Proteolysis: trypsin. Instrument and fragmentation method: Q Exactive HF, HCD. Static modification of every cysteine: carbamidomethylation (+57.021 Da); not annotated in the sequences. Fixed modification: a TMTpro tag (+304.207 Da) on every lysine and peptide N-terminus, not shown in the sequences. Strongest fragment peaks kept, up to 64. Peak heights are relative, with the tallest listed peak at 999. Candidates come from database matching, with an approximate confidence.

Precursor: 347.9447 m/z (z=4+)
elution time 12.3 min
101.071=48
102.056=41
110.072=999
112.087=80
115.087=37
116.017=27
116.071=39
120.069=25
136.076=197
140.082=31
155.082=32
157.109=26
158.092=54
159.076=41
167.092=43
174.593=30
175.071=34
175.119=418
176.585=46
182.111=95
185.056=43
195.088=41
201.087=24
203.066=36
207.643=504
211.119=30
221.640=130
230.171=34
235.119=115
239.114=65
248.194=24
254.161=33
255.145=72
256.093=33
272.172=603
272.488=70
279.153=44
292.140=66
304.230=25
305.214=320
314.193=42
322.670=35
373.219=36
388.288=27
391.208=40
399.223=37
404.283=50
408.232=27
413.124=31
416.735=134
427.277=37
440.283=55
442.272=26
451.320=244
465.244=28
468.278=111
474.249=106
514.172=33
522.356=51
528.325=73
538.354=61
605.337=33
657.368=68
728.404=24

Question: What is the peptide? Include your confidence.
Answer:
1) HDSAETIRR, probability 98%

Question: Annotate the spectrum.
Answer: 175.119 -> y1 | 373.219 -> y6++ | 416.735 -> y7++ | 474.249 -> y8++ | 442.272 -> b1 | 221.640 -> b1++ | 279.153 -> b2++ | 322.670 -> b3++ | 157.109 -> y1-H2O | 158.092 -> y1-NH3 | 314.193 -> y2-NH3 | 427.277 -> y3-NH3 | 528.325 -> y4-NH3 | 657.368 -> y5-NH3 | 728.404 -> y6-NH3 | 465.244 -> y8-H2O++ | 102.056 -> imm E | 110.072 -> imm H | 112.087 -> imm R-NH3 | 305.214 -> cleaved tag

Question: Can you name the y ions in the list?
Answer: y1, y6, y7 and y8.

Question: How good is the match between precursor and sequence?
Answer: The calculated m/z is 347.9446, so the error is +0.3 ppm.